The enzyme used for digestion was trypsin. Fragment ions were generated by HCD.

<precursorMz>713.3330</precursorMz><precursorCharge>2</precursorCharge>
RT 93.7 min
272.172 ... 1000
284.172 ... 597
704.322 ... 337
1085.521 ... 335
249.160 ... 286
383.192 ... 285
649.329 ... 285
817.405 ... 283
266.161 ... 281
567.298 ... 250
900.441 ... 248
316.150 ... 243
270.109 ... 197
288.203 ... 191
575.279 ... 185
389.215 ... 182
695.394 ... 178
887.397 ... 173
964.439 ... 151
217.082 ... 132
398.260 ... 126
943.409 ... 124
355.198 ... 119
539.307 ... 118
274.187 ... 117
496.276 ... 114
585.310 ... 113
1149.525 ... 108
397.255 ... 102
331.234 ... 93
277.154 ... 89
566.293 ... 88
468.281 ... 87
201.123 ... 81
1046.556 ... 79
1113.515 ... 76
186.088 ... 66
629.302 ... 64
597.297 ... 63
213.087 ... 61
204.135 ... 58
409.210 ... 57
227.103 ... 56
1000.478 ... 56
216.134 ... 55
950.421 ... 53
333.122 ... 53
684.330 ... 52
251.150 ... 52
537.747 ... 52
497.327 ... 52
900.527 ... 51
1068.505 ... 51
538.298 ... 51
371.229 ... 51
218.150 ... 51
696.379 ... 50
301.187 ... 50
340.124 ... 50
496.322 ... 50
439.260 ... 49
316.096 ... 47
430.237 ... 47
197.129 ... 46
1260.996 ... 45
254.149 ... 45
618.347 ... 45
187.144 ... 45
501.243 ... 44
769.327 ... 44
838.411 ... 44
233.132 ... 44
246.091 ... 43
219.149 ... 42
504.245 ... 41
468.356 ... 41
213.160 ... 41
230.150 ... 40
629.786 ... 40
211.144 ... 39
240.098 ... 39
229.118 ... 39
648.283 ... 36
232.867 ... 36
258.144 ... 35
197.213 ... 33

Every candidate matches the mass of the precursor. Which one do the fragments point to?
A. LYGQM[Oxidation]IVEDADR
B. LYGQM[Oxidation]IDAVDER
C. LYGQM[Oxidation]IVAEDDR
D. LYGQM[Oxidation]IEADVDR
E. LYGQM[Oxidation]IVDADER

D, that is, LYGQM[Oxidation]IEADVDR.

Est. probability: 90%
Interpreted peaks:
249.16 a2
277.15 b2
389.22 y3
409.21 y7^2
504.25 y4
537.75 y9-H2O^2
575.28 y5
648.28 y11-NH3^2
704.32 y6
817.41 y7
900.44 y8-CH4SO
964.44 y8
1085.52 y10-CH4SO
1149.53 y10